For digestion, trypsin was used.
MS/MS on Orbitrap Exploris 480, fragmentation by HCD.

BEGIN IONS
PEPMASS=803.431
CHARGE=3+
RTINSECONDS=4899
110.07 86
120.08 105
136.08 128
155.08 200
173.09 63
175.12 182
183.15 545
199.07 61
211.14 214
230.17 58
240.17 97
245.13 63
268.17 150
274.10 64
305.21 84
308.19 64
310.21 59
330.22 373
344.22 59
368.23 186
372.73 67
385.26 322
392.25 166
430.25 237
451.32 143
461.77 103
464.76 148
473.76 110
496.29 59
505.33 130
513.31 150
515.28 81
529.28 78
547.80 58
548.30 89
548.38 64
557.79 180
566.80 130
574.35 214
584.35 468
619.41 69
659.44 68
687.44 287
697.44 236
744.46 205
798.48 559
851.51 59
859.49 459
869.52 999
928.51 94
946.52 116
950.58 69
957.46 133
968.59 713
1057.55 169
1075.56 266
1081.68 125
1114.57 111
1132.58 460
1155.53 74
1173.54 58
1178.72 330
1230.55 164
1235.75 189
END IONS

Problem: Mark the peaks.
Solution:
mz,ion
869.52,y8
968.59,y9
798.48,y7
183.15,internal PI-CO
584.35,y5
1132.58,b9-H3PO4
859.49,b6-H3PO4
1178.72,y11
385.26,y3
687.44,b4-H3PO4
1075.56,b8-H3PO4
697.44,y6
211.14,internal PI
574.35,b3-H3PO4
744.46,b5-H3PO4
155.08,internal GP
1235.75,y12
368.23,y3-NH3
175.12,y1
392.25,b1
1230.55,b9
268.17,internal GPI
513.31,y4
957.46,b6
505.33,b2
1081.68,y10
946.52,b7-H3PO4
305.21,intact tag
1155.53,b8-H2O
950.58,y9-H2O
274.10,internal SEG
173.09,internal AT
310.21,internal PIV
851.51,y8-H2O
496.29,y4-NH3
1173.54,b8

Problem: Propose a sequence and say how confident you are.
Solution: [+304.2071]-SIS[+79.9663]LGDSEGPIVATLAQPLR (0.99)

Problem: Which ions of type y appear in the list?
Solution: y1, y3, y4, y5, y6, y7, y8, y9, y10, y11 and y12.

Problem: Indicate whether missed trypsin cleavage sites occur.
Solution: No, none.

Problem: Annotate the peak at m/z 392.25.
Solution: m/z 392.25 is due to b1, that is, the first residue (S), charge 1+.